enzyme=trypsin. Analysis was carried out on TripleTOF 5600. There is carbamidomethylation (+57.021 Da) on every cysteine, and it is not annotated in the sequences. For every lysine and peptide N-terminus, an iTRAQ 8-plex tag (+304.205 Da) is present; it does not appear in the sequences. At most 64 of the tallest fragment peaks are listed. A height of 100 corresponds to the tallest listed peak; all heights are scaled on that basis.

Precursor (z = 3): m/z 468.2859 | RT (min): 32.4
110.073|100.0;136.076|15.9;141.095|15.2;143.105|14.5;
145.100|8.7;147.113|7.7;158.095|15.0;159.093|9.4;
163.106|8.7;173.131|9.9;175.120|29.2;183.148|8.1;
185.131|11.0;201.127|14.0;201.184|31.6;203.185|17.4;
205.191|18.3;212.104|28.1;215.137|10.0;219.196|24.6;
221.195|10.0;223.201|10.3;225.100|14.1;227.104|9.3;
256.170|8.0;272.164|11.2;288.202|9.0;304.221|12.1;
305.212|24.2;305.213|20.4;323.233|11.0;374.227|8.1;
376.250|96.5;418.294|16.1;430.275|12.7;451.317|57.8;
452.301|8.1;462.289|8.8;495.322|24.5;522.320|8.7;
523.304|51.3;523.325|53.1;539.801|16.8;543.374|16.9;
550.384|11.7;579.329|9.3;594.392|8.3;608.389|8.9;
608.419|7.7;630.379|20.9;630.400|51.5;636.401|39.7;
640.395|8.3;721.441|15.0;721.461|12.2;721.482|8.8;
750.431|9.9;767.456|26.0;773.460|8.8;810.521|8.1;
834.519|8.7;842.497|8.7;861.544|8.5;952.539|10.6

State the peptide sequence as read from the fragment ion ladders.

The precursor, m/z 468.2859 with charge state 3+, has neutral mass 1401.836 Da.

From a start of water plus a proton (19.018), the y ions read from the C-terminal end:
y1 175.120: +156.102 = R
y2 288.202: +113.082 = L/I
y4 430.275: +142.073 = a mass that would fit A + A
y6 630.400: +200.125 = a gap (could be L/I + S, or T + V, in either order)
y7 767.456: +137.056 = H
Beyond the last y ion, up to the whole peptide (MH+): 635.39 = unidentified residues

b ions: N-terminus first, starting mass one proton (1.007):
b1 376.250: +375.243 = A with the terminal +304.21
b2 523.325: +147.075 = F
b3 636.401: +113.076 = L/I
b4 773.460: +137.059 = H

From these steps alone: AFLH[200.125 Da][142.073 Da]LR. I and L are not distinguished.

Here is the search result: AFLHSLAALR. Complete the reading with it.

200.125: SL, 200.116 by calculation
142.073: AA, 142.074 by calculation
Total: 1401.840 Da calculated, 1401.836 Da from the precursor.

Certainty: 99%
Peaks accounted for: 175.120: y1+, 288.202: y2+, 430.275: y4+, 630.400: y6+, 767.456: y7+, 376.250: b1+, 523.325: b2+, 636.401: b3+, 773.460: b4+, 158.095: y1-NH3+, 750.431: y7-NH3+, 842.497: b5-H2O+, 495.322: a2+, 608.419: a3+, 462.289: p-H2O+++, 225.100: int HS, 110.073: immonium H, 305.213: intact tag